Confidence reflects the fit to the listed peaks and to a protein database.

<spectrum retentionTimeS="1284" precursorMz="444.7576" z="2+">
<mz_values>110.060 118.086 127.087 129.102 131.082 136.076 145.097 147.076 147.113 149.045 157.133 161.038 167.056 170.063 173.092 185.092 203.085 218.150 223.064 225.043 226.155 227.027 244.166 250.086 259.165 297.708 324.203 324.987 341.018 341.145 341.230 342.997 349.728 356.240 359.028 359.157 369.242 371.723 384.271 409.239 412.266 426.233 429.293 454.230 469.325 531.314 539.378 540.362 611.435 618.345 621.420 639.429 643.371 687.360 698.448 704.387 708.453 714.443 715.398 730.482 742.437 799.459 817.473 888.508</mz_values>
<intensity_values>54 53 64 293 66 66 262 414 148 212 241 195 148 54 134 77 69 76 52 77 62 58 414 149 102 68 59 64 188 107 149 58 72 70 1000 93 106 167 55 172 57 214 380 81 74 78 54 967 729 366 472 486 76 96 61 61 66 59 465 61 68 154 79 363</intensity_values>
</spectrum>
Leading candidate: ALRAKVCGA - near certain
Modified residues: none | Formula: C37H69N13O10S | Error: -0.5 ppm | Explained intensity: 45% | Bond coverage: 8 of 8 | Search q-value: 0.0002 | Protein: Protein jagged-1 (JAG1, P78504) | Taxon: Homo sapiens
Fragment assignments: y2 (147.076); a2 (157.133); y3 (250.086); b3-NH3 (324.203); b3 (341.230); internal-RAK (356.240); b7++ (371.723); a4 (384.271); y8++ (409.239); b4 (412.266); internal-LRAK (469.325); b5 (540.362); a6 (611.435); b6-H2O (621.420); b6 (639.429); y7-NH3 (687.360); y7 (704.387); a7 (714.443); b7 (742.437); b8 (799.459); y8 (817.473); precursor (888.508)

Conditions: The biological source of the sample is Homo sapiens. Was there a digestion step? No, the peptides were measured without protease treatment. MS instrument: orbitrap.